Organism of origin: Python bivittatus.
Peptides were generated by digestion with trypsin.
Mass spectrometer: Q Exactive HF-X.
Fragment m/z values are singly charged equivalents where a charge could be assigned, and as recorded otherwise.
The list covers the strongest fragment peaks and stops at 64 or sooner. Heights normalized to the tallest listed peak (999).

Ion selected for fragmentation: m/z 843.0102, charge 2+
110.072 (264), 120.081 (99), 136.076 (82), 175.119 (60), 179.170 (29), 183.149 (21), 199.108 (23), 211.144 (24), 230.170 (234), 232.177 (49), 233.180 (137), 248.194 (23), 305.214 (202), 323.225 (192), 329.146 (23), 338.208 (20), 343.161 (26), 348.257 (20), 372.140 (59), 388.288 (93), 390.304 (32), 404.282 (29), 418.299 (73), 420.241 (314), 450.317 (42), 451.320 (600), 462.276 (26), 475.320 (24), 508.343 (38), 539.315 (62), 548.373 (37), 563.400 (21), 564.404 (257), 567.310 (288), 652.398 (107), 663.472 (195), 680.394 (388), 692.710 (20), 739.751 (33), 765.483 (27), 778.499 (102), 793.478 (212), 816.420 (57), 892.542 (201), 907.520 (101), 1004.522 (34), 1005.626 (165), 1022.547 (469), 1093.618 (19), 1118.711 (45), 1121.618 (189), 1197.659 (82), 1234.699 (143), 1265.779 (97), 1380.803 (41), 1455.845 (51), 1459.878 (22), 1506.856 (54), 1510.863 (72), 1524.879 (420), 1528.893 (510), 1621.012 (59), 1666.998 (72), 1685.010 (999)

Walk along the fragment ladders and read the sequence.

Neutral mass 1684.006 Da (precursor m/z 843.0102, 2+).

Reading the y ions from the C-terminus, with water plus a proton (19.018) as the start:
y1 451.320: +432.302 = K(+304.21)
y2 564.404: +113.084 = L/I
y3 663.472: +99.068 = V
y4 778.499: +115.027 = D
y5 892.542: +114.043 = N
y6 1005.626: +113.084 = L/I
y7 1118.711: +113.085 = L/I
y8 1265.779: +147.068 = F
From: last y ion; to: whole peptide (MH+); difference: 419.23 = D with the terminal +304.21

From the N-terminus, the b series, with one proton (1.007) as its origin:
b1 420.241: +419.234 = D with the terminal +304.21
b2 567.310: +147.069 = F
b3 680.394: +113.084 = L/I
b4 793.478: +113.084 = L/I
b5 907.520: +114.042 = N
b6 1022.547: +115.027 = D
b7 1121.618: +99.071 = V
b8 1234.699: +113.081 = L/I
Mass difference, last b ion to MH+ minus H2O: 432.30 = K(+304.21)

Peptide: [+304.2071]-DFIINDVLK[+304.2071] | calculated mass: 1684.006 Da. The masses do not tell L from I, so that choice is not read from the ladders.

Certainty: 99%
Annotation: parent (1685.010) | y(1) (451.320) | b(6) (1022.547) | b(3) (680.394) | b(1) (420.241) | b(2) (567.310) | y(2) (564.404) | b(4) (793.478) | whole tag (305.214) | y(5) (892.542) | y(3) (663.472) | b(7) (1121.618) | y(6) (1005.626) | b(8) (1234.699) | a(3) (652.398) | y(4) (778.499) | b(5) (907.520) | F immonium (120.081) | y(8) (1265.779) | a(2) (539.315) | y(7) (1118.711) | a(4) (765.483) | int. IND (343.161) | int. NDV (329.146) | a(7) (1093.618)